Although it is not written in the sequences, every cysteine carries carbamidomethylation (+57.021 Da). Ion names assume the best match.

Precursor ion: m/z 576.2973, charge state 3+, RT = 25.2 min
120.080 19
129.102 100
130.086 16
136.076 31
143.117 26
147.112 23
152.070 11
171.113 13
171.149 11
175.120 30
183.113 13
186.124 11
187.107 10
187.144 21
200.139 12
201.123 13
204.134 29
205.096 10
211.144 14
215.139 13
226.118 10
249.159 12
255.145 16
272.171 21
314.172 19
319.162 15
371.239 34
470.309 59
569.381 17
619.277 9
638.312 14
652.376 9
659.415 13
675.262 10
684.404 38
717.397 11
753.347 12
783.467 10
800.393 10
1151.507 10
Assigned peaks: 147.112 (y1), 204.134 (y2), 319.162 (y3), 638.312 (y6), 753.347 (y7), 186.124 (b2), 717.397 (b7), 129.102 (y1-H2O), 130.086 (y1-NH3), 187.107 (y2-NH3), 120.080 (imm(F)), 136.076 (imm(Y))
Peptide call: KGFVDGLKEDGYVDGK
Match probability: 90%
Modifications: none; Elemental formula: C77H119N19O26; Intensity explained: 38%; Backbone bonds with an ion: 7 of 15; Protein: ABC transporter substrate binding protein (ANACAC_00296, B0M9S3); Neutral mass: 1725.870 Da

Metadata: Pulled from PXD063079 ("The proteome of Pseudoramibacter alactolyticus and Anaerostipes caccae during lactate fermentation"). Species in the dataset: Anaerostipes caccae and Pseudoramibacter alactolyticus. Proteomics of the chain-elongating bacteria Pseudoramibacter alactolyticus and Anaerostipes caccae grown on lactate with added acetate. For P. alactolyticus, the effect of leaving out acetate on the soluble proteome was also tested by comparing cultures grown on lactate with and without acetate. The peptides come from proteins digested with trypsin. Fragment spectra were generated by HCD and measured on Q Exactive.